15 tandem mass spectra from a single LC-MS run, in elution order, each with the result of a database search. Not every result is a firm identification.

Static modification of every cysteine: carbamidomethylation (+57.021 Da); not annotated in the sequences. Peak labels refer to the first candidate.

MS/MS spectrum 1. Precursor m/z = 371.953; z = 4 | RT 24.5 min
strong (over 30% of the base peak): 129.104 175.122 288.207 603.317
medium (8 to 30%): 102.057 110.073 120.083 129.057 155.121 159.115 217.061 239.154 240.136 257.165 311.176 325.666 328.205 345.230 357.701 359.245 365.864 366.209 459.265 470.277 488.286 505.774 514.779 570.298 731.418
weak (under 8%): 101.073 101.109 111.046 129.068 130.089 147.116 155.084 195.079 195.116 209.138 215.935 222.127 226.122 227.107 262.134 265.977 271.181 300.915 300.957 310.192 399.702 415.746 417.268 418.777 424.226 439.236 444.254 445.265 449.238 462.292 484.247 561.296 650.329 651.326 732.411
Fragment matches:
175.122 y1
288.207 y2
359.245 y3
488.286 y4
603.317 y5
731.418 y6
366.209 y6 2+
415.746 y7 2+
459.265 y8 2+
257.165 b2
328.205 b3
439.236 b4
271.181 y2-NH3
470.277 y4-H2O
357.701 y6-NH3 2+
514.779 y9-H2O 2+
570.298 y10-H2O 2+
239.154 b2-H2O
240.136 b2-NH3
310.192 b3-H2O
311.176 b3-NH3
101.109 a1
444.254 int ESVK
101.073 immonium Q
102.057 immonium E
Candidate sequences: {"KQAQ[-17.0265]ESVKDEAIR": "70%"}
Observed mass: 1483.783 Da

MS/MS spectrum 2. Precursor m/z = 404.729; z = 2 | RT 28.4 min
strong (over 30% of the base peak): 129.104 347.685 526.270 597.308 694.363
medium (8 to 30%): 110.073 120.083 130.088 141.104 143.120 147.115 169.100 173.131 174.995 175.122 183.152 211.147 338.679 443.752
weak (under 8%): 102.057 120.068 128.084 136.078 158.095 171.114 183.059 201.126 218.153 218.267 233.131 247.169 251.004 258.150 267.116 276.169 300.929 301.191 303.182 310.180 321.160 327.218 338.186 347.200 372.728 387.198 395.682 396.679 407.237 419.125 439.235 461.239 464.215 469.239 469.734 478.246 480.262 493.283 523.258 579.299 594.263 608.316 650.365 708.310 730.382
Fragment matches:
175.122 y1
338.186 y2
439.235 y3
526.270 y4
597.308 y5
694.363 y6
347.685 y6 2+
211.147 b2
158.095 y1-NH3
321.160 y2-NH3
579.299 y5-H2O
338.679 y6-H2O 2+
183.152 a2
141.104 int PA-CO
169.100 int PA
136.078 immonium Y
Candidate sequences: {"LPASTYR as its M+1 isotope": "99%"}
Calculated monoisotopic mass: 806.4287 Da | Observed mass: 807.443 Da (M+1 peak)

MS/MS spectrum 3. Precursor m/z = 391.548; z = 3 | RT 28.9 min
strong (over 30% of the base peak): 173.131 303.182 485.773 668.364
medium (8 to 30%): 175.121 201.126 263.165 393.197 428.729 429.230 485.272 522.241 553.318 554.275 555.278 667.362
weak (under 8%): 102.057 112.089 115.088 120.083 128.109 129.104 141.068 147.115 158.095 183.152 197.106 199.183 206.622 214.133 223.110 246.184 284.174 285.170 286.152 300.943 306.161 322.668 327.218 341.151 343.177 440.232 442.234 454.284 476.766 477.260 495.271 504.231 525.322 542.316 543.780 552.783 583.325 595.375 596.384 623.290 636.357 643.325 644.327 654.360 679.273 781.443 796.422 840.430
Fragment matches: no ion series assigned
Candidate sequences: none found
Observed mass: 1171.622 Da

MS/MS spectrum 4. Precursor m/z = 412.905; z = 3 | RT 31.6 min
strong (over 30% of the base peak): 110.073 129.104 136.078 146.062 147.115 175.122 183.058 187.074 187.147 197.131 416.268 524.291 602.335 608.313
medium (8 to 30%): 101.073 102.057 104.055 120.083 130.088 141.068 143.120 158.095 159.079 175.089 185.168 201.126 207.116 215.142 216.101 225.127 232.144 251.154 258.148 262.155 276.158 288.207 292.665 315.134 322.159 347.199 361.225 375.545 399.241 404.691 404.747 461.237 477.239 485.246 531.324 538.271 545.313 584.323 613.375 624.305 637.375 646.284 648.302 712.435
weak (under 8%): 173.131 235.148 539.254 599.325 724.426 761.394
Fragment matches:
175.122 y1
262.155 y2
361.225 y3
524.291 y4
637.375 y5
599.325 b6
158.095 y1-NH3
101.073 immonium Q
136.078 immonium Y
Candidate sequences: {"TSKGPQIYVSR as its M+1 isotope": "99%"}
Calculated monoisotopic mass: 1234.6670 Da | Observed mass: 1235.693 Da (M+1 peak)

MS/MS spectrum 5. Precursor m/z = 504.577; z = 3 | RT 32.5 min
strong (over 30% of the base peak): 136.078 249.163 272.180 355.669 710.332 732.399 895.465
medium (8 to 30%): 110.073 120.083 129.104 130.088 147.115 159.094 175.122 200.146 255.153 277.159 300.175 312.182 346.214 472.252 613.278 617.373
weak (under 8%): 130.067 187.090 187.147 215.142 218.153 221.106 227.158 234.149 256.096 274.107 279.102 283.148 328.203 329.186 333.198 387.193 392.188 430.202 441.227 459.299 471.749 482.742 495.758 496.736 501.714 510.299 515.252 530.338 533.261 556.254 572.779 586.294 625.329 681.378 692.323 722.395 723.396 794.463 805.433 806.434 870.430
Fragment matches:
147.115 y1
234.149 y2
510.299 y4
625.329 y5
572.779 y10 2+
501.714 b9 2+
129.104 y1-H2O
130.088 y1-NH3
110.073 immonium H
120.083 immonium F
136.078 immonium Y
Candidate sequences: {"YGFHGTSHN[+0.9840]YISK": "65%"}
Observed mass: 1510.709 Da

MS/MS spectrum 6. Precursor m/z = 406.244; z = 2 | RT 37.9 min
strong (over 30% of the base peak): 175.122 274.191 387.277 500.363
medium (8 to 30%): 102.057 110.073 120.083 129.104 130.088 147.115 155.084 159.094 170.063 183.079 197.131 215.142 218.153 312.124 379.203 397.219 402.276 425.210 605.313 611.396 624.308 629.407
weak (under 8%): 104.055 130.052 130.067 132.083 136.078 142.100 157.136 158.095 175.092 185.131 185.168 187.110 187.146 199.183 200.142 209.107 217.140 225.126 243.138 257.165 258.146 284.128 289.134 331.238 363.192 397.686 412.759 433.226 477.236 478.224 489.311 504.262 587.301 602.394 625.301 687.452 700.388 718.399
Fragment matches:
175.122 y1
274.191 y2
387.277 y3
500.363 y4
629.407 y5
183.079 b2
312.124 b3
425.210 b4
158.095 y1-NH3
257.165 y2-NH3
611.396 y5-H2O
155.084 a2
284.128 a3
215.142 int EL-CO
225.126 int EL-H2O
243.138 int EL
102.057 immonium E
Candidate sequences: {"E[-18.0106]AELIVR": "55%", "EAE[-18.0106]LIVR": "30%"}
Positional isomers that this scan does not fully resolve.
Observed mass: 810.473 Da

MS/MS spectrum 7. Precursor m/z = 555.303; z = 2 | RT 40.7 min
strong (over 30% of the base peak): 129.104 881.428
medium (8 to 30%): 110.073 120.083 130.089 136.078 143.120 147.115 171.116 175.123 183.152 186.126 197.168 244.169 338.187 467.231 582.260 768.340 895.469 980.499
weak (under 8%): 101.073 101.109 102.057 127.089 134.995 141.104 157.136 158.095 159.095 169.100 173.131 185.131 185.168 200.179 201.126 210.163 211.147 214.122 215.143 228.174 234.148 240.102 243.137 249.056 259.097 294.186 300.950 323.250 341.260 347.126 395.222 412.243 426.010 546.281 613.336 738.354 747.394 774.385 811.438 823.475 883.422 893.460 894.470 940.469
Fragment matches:
175.123 y1
338.187 y2
467.231 y3
582.260 y4
768.340 y5
881.428 y6
980.499 y7
228.174 b2
341.260 b3
158.095 y1-NH3
210.163 b2-H2O
211.147 b2-NH3
323.250 b3-H2O
101.109 a1
200.179 a2
102.057 immonium E
136.078 immonium Y
159.095 immonium W
Candidate sequences: {"KVLWDEYR as its M+1 isotope": "99%"}
Calculated monoisotopic mass: 1107.5713 Da | Observed mass: 1108.591 Da (M+1 peak)

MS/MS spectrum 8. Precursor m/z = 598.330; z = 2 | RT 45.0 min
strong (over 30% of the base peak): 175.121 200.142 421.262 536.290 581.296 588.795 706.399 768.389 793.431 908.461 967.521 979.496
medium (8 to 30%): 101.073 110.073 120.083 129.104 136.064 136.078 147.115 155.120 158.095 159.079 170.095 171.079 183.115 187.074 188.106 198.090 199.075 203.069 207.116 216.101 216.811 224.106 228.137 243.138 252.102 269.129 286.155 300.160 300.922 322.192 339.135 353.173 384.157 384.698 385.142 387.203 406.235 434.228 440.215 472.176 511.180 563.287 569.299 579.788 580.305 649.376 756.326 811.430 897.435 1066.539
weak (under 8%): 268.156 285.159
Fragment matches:
147.115 y1
406.235 y4
569.299 y5
811.430 y7
967.521 y9
228.137 b2
285.159 b3
129.104 y1-H2O
200.142 a2
136.078 immonium Y
Candidate sequences: {"NIGVELYTASK as its M+1 isotope": "80%"}
Observed mass: 1194.645 Da (M+1 peak)

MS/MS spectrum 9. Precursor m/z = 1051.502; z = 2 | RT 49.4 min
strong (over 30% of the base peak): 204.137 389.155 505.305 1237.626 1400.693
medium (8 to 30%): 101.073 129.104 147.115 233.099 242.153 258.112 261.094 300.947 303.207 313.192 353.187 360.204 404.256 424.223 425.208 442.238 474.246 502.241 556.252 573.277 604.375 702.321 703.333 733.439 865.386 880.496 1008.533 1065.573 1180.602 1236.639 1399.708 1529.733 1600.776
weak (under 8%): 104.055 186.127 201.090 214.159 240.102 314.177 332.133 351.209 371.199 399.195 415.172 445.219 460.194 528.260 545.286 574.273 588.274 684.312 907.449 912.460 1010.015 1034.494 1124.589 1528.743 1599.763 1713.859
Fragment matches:
147.115 y1
204.137 y2
303.207 y3
404.256 y4
505.305 y5
604.375 y6
880.496 y8
1065.573 y10
1180.602 y11
1237.626 y12
1400.693 y13
1529.733 y14
1600.776 y15
1713.859 y16
261.094 b2
389.155 b3
502.241 b4
573.277 b5
702.321 b6
865.386 b7
129.104 y1-H2O
186.127 y2-H2O
912.460 y17-H2O 2+
556.252 b5-NH3
684.312 b6-H2O
233.099 a2
474.246 a4
545.286 a5
201.090 int AE
214.159 int QL-CO
240.102 int EQ-H2O
242.153 int QL
258.112 int EQ
313.192 int QLA
314.177 int LAE
353.187 int EQL-H2O
371.199 int EQL
442.238 int EQLA
101.073 immonium Q
104.055 immonium M
Candidate sequences: {"MEQLAEYGN[+0.9840]GQFEVTTVGK": "99%"}
Calculated monoisotopic mass: 2100.9674 Da | Observed mass: 2100.989 Da

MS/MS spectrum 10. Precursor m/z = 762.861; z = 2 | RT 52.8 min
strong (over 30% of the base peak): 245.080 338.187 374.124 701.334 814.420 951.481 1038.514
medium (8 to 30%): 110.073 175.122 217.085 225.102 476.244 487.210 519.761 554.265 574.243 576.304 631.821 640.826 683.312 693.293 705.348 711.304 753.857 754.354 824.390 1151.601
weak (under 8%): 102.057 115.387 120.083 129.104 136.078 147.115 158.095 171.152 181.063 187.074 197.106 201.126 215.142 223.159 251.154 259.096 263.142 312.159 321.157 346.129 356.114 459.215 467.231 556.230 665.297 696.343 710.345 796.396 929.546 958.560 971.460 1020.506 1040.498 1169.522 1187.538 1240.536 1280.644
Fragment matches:
175.122 y1
338.187 y2
467.231 y3
554.265 y4
701.334 y5
814.420 y6
951.481 y7
476.244 y7 2+
1038.514 y8
519.761 y8 2+
1151.601 y9
576.304 y9 2+
1280.644 y10
640.826 y10 2+
705.348 y11 2+
245.080 b2
374.124 b3
487.210 b4
574.243 b5
711.304 b6
824.390 b7
971.460 b8
1187.538 b10
158.095 y1-NH3
321.157 y2-NH3
1020.506 y8-H2O
631.821 y10-H2O 2+
696.343 y11-H2O 2+
356.114 b3-H2O
556.230 b5-H2O
693.293 b6-H2O
1169.522 b10-H2O
217.085 a2
346.129 a3
459.215 a4
683.312 a6
796.396 a7
753.857 parent-H2O 2+
754.354 parent-NH3 2+
197.106 int SH-CO
201.126 int IS
223.159 int HI-CO
225.102 int SH
251.154 int HI
259.096 int EE
102.057 immonium E
110.073 immonium H
120.083 immonium F
136.078 immonium Y
Candidate sequences: {"DEEISHIFSEYR": "99%"}
Calculated monoisotopic mass: 1523.6892 Da | Observed mass: 1523.707 Da

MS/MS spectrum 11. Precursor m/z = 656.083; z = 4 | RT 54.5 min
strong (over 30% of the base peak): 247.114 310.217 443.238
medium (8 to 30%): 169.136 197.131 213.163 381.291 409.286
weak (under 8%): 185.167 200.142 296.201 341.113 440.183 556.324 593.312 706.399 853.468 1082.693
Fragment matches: no ion series assigned
Candidate sequences: unknown
Observed mass: 2620.303 Da

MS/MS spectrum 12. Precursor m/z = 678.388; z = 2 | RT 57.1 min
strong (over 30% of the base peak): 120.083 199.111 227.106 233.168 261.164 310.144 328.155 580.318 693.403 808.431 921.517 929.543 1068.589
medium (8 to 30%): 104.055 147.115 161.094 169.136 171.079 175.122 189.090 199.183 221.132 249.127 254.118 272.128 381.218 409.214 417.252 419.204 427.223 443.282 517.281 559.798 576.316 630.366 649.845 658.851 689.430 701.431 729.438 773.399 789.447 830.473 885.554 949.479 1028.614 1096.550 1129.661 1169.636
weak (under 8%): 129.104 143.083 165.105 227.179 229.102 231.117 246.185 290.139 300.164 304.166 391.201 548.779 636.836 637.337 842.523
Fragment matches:
147.115 y1
246.185 y2
701.431 y6
830.473 y7
929.543 y8
1028.614 y9
1129.661 y10
227.106 b2
328.155 b3
427.223 b4
129.104 y1-H2O
310.144 b3-H2O
409.214 b4-H2O
199.111 a2
Candidate sequences: {"[+26.0157]-EATVVELNDLVK": "80%"}
Observed mass: 1354.761 Da

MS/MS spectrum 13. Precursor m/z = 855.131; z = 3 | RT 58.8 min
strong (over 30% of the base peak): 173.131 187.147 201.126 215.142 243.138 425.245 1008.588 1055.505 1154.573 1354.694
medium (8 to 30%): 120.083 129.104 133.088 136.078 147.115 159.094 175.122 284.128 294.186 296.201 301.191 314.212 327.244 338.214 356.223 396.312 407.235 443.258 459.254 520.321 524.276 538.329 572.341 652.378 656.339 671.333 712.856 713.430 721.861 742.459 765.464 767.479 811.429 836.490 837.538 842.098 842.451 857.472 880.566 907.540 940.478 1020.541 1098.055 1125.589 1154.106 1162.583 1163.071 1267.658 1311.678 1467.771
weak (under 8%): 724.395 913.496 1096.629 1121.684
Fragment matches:
147.115 y1
652.378 y6
765.464 y7
907.540 y9
1008.588 y10
1121.684 y11
215.142 b2
314.212 b3
913.496 b8
1125.589 b10
671.333 b12 2+
721.861 b13 2+
129.104 y1-H2O
296.201 b3-H2O
712.856 b13-H2O 2+
187.147 a2
120.083 immonium F
136.078 immonium Y
Candidate sequences: {"TLVFGH[+15.9949]KNPDTDTITAALSYAALK": "65%"}
Observed mass: 2562.371 Da

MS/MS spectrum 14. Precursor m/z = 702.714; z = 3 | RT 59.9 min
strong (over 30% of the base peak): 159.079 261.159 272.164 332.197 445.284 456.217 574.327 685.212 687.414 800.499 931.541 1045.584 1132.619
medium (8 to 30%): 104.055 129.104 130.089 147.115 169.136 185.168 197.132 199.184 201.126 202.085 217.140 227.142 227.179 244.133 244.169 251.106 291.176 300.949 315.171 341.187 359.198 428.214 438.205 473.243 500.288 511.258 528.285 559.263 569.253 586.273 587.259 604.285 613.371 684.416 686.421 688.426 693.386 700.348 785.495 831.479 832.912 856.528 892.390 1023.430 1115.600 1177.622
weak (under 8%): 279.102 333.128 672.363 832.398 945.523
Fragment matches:
147.115 y1
244.169 y2
686.421 y6
785.495 y7
856.528 y8
279.102 b2
892.390 b8
1023.430 b9
129.104 y1-H2O
130.089 y1-NH3
227.142 y2-NH3
251.106 a2
104.055 immonium M
Candidate sequences: {"DYAGKDNQMLIAVTEVIPK as its M+1 isotope": "90%"}
Calculated monoisotopic mass: 2104.0874 Da | Observed mass: 2105.120 Da (M+1 peak)

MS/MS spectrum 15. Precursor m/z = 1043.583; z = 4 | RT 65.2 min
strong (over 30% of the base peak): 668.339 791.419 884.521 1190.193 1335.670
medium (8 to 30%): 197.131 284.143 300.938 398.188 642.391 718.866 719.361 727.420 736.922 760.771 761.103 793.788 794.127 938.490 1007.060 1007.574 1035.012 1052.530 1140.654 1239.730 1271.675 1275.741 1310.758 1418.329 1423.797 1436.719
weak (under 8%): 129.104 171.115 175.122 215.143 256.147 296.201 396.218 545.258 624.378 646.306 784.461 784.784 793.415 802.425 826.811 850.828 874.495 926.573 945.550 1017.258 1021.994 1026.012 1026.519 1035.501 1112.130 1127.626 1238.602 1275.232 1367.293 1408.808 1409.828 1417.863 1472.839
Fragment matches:
175.122 y1
791.419 y7
396.218 y7 2+
938.490 y8
1052.530 y9
1238.602 y10
1335.670 y11
668.339 y11 2+
1436.719 y12
718.866 y12 2+
642.391 b6
1007.060 b19 2+
1112.130 b21 2+
1140.654 b22 2+
760.771 b22 3+
1190.193 b23 2+
793.788 b23 3+
1239.730 b24 2+
826.811 b24 3+
1275.232 b25 2+
1310.758 b26 2+
1367.293 b27 2+
945.550 b28 3+
727.420 y7-CH4SO
874.495 y8-CH4SO
1035.501 y9-NH3
1271.675 y11-CH4SO
802.425 y14-NH3 2+
256.147 b5-H2O 2+
624.378 b6-H2O
1408.808 b28-H2O 2+
171.115 int LG
197.131 int TI-H2O
215.143 int TI
284.143 int PW
398.188 int PWN
545.258 int PWNF
719.361 y12 2+ isotope
761.103 b22 3+ isotope
794.127 b23 3+ isotope
1275.741 b25 2+ isotope
Candidate sequences: {"LKGETIPGPTGELLLVQHEPLGVVAAITPWNFPSAM[+15.9949]ITR as its M+2 isotope": "85%"}
Calculated monoisotopic mass: 4168.2395 Da | Observed mass: 4170.303 Da (M+2 peak)

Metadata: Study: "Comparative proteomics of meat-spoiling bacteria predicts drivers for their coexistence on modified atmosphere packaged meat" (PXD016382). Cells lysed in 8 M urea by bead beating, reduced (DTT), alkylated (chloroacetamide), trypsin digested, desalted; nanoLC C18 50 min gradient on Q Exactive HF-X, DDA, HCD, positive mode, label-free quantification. Sample conditions: material: bacterial cells; medium: meat simulation medium; time: exponential growth phase. The sample was digested using trypsin. Fragmentation by HCD; spectra measured on Q Exactive HF-X.